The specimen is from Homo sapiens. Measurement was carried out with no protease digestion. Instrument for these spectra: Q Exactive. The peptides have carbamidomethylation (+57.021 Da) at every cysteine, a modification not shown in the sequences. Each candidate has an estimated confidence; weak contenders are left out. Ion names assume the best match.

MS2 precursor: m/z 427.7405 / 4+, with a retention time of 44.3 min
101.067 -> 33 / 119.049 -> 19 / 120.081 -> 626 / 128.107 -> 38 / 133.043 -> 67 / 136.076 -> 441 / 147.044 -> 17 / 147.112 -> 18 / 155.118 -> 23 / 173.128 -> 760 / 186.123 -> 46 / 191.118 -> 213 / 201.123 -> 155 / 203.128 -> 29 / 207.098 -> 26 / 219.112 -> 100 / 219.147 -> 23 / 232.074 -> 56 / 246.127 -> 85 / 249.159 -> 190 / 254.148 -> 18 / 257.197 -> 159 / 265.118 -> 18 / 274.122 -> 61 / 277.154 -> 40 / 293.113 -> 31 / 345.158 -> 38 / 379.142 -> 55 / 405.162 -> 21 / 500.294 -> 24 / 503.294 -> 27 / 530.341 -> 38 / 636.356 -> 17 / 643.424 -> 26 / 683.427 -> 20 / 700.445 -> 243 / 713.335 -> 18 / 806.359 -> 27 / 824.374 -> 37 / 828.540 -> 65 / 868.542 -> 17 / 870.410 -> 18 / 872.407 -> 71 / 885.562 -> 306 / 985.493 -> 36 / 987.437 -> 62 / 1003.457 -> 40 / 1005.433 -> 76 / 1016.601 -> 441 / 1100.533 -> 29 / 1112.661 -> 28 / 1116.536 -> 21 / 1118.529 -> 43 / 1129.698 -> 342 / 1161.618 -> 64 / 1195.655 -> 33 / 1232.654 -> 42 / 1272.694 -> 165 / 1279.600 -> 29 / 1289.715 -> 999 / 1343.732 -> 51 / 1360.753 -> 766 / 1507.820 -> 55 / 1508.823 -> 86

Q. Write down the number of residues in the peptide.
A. Its length is 15 residues.

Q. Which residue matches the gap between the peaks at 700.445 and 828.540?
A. The difference is 128.095, which corresponds to lysine (K), residue mass 128.095.

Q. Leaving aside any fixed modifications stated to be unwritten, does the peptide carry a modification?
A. No, there is none to report.

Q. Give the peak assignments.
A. 147.112 y1 | 530.341 y4 | 643.424 y5 | 700.445 y6 | 828.540 y7 | 885.562 y8 | 1016.601 y9 | 1289.715 y11 | 1360.753 y12 | 1507.820 y13 | 201.123 b2 | 868.542 y8-17 | 500.294 y9-17^2 | 1112.661 y10-17 | 1272.694 y11-17 | 1343.732 y12-17 | 173.128 a2 | 186.123 internal GK | 191.118 internal FA-28 | 219.112 internal FA | 232.074 internal AC | 246.127 internal CL-28 | 274.122 internal CL | 345.158 internal ACL | 379.142 internal FAC | 405.162 internal CLM | 120.081 immonium F | 133.043 immonium C(cam) | 1508.823 y13 13C

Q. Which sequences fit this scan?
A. {"TVFACLMGKGLNRIK": "99%"}

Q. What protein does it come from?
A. Plastin-1 (PLS1, Q14651), residues 615 to 629.

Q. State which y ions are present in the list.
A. y1, y4, y5, y6, y7, y8, y9, y11, y12 and y13.

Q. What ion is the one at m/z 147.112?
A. That peak, m/z 147.112, is y1: the last residue (K), charge 1+.

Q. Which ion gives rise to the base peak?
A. At m/z 1289.715 the ion is y11, which denotes the last 11 residues (CLMGKGLNRIK), charge 1+.